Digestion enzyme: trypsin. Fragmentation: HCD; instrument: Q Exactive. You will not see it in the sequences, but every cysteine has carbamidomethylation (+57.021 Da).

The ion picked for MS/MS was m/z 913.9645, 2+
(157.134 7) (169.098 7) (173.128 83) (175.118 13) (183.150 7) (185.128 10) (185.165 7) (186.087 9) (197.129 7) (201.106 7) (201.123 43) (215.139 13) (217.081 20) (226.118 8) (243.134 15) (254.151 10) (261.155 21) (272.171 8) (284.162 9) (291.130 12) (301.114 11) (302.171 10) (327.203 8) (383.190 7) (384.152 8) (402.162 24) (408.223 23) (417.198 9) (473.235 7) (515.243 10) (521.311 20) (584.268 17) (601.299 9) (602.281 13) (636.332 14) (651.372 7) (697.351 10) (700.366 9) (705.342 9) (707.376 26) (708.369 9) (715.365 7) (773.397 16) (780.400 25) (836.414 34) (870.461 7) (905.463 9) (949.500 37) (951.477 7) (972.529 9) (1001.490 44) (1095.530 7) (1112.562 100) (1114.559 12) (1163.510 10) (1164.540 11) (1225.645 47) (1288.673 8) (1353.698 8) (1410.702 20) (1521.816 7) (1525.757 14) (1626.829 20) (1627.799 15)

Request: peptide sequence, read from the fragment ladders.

Taking the precursor at m/z 913.9645 with its charge of 2+, we get a neutral mass of 1825.914 Da.

y ions, from the C-terminus, starting at water plus a proton (19.018):
y2 261.155: +242.137 = a mass that would fit E + L/I, or K + N
y3 408.223: +147.068 = F
y4 521.311: +113.088 = L/I
y5 636.332: +115.021 = D
y6 707.376: +71.044 = A
y7 836.414: +129.038 = E
y8 949.500: +113.086 = L/I
y9 1112.562: +163.062 = Y
y10 1225.645: +113.083 = L/I
y11 1353.698: +128.053 = Q
y13 1525.757: +172.059 = a mass that would fit D + G
Between the last y ion and the whole peptide (MH+): 301.16 = an open gap

b ladder, read from the N-terminal end, beginning with a proton (1.007):
b2 201.123: +200.116 = a mass that would fit L/I + S, or T + V
b3 302.171: +101.048 = T
b4 417.198: +115.027 = D
b6 602.281: +185.083 = a mass that would fit A + N, or G + Q
b7 715.365: +113.084 = L/I

From b 417.198, y 1353.698 and the neutral mass: 57.03 = G

These singly charged ions give only part of the sequence: [200.116]TDGQLYLEADLF[242.137]. L = Leu or Ile.

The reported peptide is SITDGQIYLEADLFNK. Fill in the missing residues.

200.116 = SI (calculated 200.116)
242.137 = NK (calculated 242.138)
Its calculated mass is 1825.910 Da, and the precursor gives 1825.914.

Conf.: confident
Assignments: y9 (1112.562) | a2 (173.128) | y10 (1225.645) | b2 (201.123) | y8 (949.500) | y7 (836.414) | y6 (707.376) | int. TDGQ (402.162) | y3 (408.223) | y2 (261.155) | y4 (521.311) | int. TD (217.081) | b6-H2O (584.268) | int. LE (243.134) | y5 (636.332) | y13 (1525.757) | b6 (602.281) | int. IT (215.139) | int. DGQ (301.114) | b3 (302.171) | b7-H2O (697.351) | b4 (417.198) | b3-H2O (284.162) | int. GQ (186.087) | precursor-NH3 2+ (905.463) | y11 (1353.698) | y15 2+ (870.461) | b7 (715.365) | int. IT-H2O (197.129) | y9-NH3 (1095.530)